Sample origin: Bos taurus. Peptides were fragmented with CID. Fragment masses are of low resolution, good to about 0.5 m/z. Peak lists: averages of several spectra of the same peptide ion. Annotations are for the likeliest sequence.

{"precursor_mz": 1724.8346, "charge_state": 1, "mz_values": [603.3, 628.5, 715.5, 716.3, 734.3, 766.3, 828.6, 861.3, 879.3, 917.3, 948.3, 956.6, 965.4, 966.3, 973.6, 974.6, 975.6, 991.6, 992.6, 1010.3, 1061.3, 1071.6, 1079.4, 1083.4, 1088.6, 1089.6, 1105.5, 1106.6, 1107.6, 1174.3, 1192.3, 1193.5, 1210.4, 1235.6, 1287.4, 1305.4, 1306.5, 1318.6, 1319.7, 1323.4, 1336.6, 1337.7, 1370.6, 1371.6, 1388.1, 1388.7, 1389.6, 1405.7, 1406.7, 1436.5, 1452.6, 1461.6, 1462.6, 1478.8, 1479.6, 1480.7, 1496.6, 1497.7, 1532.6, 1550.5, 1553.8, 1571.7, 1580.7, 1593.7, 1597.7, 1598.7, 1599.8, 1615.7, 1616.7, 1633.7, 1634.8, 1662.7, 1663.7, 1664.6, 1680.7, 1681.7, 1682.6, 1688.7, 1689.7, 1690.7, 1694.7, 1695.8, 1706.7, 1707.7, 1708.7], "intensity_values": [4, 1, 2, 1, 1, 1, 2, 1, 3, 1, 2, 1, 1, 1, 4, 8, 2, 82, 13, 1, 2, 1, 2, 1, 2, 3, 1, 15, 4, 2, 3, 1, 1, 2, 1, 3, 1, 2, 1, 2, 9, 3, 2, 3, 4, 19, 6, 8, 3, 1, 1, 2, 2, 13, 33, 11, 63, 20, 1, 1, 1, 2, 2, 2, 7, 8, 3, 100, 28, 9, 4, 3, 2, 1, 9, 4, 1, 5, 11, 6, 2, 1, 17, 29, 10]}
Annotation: 991.6 y8, 1496.6 y12, 1479.6 y12-NH3, 1707.7 p-NH3, 1497.7 y12 M+1, 1706.7 p-H2O, 1106.6 y9, 992.6 y8 M+1, 1478.8 y12-H2O, 1480.7 y12-NH3 M+1, 1336.6 y11, 974.6 y8-NH3, 1107.6 y9 M+1, 879.3 b7-H2O, 1337.7 y11 M+1, 1079.4 b9-H2O, 1593.7 y13, 975.6 y8-NH3 M+1
Best hit: MPC(cam)TEDYLSLILNR - 0.99
Modifications: carbamidomethylation on C3 | Chemical formula: C74H121N19O24S2 | Calculated mass: 1723.8273 Da | Share of listed intensity explained: 50% | Bond coverage: 5 of 13